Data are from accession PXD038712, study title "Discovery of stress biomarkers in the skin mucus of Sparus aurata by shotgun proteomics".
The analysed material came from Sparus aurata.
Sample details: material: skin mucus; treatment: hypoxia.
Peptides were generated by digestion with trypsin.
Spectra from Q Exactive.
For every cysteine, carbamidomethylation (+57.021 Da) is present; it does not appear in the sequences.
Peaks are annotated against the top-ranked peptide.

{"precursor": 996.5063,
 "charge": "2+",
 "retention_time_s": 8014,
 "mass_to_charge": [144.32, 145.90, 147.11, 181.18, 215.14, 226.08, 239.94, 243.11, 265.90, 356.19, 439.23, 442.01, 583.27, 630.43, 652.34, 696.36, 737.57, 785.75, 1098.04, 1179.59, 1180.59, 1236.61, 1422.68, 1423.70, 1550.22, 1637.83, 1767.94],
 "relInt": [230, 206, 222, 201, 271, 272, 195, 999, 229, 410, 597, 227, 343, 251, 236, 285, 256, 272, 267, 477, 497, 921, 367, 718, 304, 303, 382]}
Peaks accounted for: y_1 +K 147.11, y_5 583.27, y_6 +L 696.36, y_11 1179.59, y_12 +G 1236.61, y_13 +W 1422.68, b_2 +NQ 243.11, b_3 +L 356.19, b_2-NH3 226.08, b_4-H2O 439.23, int. LT 215.14, y_11 13C 1180.59
Sequence: NQLTLWGPSGEILDYASK 0.90
Mods: none
Elemental formula: C90H138N22O29
Calculated monoisotopic mass: 1991.0000 Da
Matched intensity: 57%
Bond coverage: 8 of 17
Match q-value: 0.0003
Protein's organism: Sparus aurata
Precursor neutral mass: 1990.998 Da
Stretches of unproven order: N1-Q2, T4-L5, P8-I12, D14-S17